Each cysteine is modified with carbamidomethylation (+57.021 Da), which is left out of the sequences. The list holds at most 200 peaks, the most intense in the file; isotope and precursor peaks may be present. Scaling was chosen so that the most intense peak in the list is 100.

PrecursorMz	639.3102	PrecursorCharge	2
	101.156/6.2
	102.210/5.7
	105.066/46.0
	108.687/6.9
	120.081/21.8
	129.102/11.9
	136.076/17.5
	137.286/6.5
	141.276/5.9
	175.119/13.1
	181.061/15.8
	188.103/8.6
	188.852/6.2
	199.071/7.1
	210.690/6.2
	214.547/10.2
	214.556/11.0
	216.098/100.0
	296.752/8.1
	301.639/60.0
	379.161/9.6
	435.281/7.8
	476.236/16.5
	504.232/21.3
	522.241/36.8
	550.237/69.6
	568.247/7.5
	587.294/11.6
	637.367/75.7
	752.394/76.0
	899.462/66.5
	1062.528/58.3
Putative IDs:
1. SQYFN(+0.98)TFTLR	secure
Modifications: deamidation on N5
Formula: C59H84N14O18
Error: -2.3 ppm
Share of listed intensity explained: 55%
Bonds covered: 5 of 9
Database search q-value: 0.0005
Observed mass: 1276.606 Da
Residues the ladder does not order: S1-Q2, T6-L9
Peak assignments: 120.08 (imm F); 136.08 (imm Y); 175.12 (y1); 188.10 (a2); 199.07 (b2-NH3); 216.10 (b2); 379.16 (b3); 637.37 (y5); 752.39 (y6); 899.46 (y7); 1062.53 (y8)

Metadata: Enzyme used for proteolysis: trypsin. MS used: Q Exactive HF-X. Processing: isotope clusters collapsed and converted to charge 1; other peaks left as measured.